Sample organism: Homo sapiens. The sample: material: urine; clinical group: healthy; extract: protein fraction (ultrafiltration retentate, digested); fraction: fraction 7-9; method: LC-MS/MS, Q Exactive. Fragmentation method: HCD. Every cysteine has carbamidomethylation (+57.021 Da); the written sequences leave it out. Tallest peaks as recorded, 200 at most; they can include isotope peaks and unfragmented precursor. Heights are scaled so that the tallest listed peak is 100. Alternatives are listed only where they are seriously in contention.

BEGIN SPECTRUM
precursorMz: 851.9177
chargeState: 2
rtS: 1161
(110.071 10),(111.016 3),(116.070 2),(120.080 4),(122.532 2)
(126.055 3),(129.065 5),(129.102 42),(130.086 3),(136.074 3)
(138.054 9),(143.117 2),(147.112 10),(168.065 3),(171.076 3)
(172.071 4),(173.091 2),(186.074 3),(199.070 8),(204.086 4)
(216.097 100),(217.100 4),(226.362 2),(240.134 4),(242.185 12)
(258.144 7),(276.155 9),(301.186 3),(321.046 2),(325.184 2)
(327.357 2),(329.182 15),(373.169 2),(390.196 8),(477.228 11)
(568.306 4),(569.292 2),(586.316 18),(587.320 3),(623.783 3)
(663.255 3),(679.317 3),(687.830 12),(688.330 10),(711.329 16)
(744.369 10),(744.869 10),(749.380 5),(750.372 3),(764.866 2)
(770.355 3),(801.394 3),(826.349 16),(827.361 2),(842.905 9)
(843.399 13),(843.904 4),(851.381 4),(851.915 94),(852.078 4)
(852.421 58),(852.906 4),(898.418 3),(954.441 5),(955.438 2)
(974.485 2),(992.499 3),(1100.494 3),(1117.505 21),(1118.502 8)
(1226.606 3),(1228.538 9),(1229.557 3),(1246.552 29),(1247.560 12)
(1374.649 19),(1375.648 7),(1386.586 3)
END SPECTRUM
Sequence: TNIKEYKDSFSNEK
Reliability: almost certain, 99%
Modified residues: none; Theoretical neutral mass: 1701.8210 Da; Precursor mass error: -0.1 ppm; Share of listed intensity explained: 87%; Protein's organism: Homo sapiens
Identified fragments: 147.112 = y1; 276.155 = y2; 390.196 = y3; 477.228 = y4; 711.329 = y6; 826.349 = y7; 954.441 = y8; 1117.505 = y9; 1246.552 = y10; 623.783 = y10²⁺; 1374.649 = y11; 687.830 = y11²⁺; 744.369 = y12²⁺; 801.394 = y13²⁺; 216.097 = b2; 329.182 = b3; 586.316 = b5; 749.380 = b6; 992.499 = b8; 1226.606 = b10; 129.102 = y1-H2O; 130.086 = y1-NH3; 258.144 = y2-H2O; 373.169 = y3-NH3; 1100.494 = y9-NH3; 1228.538 = y10-H2O; 679.317 = y11-NH3²⁺; 199.070 = b2-NH3; 568.306 = b5-H2O; 569.292 = b5-NH3; 974.485 = b8-H2O; 770.355 = b13-NH3²⁺; 301.186 = a3; 842.905 = prec-H2O²⁺; 843.399 = prec-NH3²⁺; 851.915 = prec²⁺; 242.185 = IK internal; 120.080 = imm F; 136.074 = imm Y; 217.100 = b2 13C; 587.320 = b5 13C; 688.330 = y11²⁺ 13C; 744.869 = y12²⁺ 13C; 843.904 = prec-NH3²⁺ 13C; 852.421 = prec²⁺ 13C; 955.438 = y8 13C; 1118.502 = y9 13C; 1247.560 = y10 13C; 1375.648 = y11 13C